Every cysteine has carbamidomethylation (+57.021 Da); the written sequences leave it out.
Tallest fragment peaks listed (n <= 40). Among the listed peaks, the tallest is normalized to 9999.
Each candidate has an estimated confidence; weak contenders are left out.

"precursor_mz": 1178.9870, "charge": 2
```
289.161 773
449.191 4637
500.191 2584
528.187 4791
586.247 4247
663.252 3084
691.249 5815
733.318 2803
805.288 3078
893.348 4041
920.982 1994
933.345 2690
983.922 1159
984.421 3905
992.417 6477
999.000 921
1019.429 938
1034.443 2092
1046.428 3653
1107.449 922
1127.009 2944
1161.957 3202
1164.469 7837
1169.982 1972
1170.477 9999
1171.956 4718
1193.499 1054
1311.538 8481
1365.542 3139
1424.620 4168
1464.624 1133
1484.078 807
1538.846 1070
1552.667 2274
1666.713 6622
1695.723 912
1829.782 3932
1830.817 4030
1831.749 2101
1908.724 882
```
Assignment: CETHYNQLFGDVCFHCNR [0.99]
Modified residues: only the fixed ones
Molecular formula: C99H141N31O31S3
Error: +1.0 ppm
Matched intensity: 78%
Bond coverage: 15 of 17
From protein: LIM and senescent cell antigen-like-containing domain protein 1 (LIMS1, P48059)
Location: 240-257
Species: Homo sapiens
Observed mass: 2355.959 Da
Fragment matches: 289.16 -> y2; 449.19 -> y3; 500.19 -> a4; 528.19 -> b4; 586.25 -> y4; 663.25 -> a5; 691.25 -> b5; 733.32 -> y5; 805.29 -> b6; 893.35 -> y6; 933.35 -> b7; 983.92 -> y15²⁺; 992.42 -> y7; 1034.44 -> y16²⁺; 1046.43 -> b8; 1107.45 -> y8; 1164.47 -> y9; 1169.98 -> prec-H2O²⁺; 1170.48 -> prec-NH3²⁺; 1193.50 -> b9; 1311.54 -> y10; 1365.54 -> b11; 1424.62 -> y11; 1464.62 -> b12; 1552.67 -> y12; 1666.71 -> y13; 1829.78 -> y14

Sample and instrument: The sample was prepared from Homo sapiens. The sample: material: peripheral blood mononuclear cell nuclear extract; treatment: none (nuclear proteome); extract: nuclear extract, FASP digest; method: label-free, SAX fractionation; fraction: SAX pH 6. Fragmented by HCD.